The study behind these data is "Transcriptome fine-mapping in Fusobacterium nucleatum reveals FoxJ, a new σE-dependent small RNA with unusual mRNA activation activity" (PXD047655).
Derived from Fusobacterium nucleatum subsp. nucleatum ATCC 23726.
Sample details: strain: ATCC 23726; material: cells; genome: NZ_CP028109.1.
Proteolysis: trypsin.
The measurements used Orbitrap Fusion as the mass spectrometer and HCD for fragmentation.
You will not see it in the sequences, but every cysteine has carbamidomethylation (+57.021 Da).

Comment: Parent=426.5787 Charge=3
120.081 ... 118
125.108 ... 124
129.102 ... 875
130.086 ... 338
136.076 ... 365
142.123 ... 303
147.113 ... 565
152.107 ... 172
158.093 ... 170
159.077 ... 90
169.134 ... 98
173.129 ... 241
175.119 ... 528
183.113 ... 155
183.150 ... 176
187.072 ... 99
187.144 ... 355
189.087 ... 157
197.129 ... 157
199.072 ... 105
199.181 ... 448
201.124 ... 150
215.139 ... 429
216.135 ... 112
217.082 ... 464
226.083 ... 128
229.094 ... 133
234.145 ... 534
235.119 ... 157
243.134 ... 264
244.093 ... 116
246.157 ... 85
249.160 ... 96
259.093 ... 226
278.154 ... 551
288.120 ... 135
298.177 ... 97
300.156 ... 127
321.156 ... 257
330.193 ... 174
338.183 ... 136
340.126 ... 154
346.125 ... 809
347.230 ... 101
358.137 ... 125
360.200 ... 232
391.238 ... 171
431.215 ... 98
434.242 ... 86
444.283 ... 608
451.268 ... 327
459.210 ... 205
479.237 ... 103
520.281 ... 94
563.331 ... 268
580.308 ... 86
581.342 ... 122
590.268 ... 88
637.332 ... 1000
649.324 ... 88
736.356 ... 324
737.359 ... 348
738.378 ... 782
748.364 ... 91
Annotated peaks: 147.113 [y1 +K], 234.145 [y2 +S], 347.230 [y3 +I], 444.283 [y4 +P], 581.342 [y5 +H], 129.102 [y1-H2O], 130.086 [y1-NH3], 216.135 [y2-H2O], 563.331 [y5-H2O], 199.181 [a2]
Hits: {"IIENNIHPISK": "99%"}
Elemental formula: C57H96N16O17 | Precursor mass error: +0.3 ppm | Bond coverage: 5 of 10 | From protein: Disulfide isomerase (HMPREF0397_0026, D5R9Z1) | Protein positions: 237-247 | Neutral mass: 1276.714 Da | Stretches of unproven order: I1-I6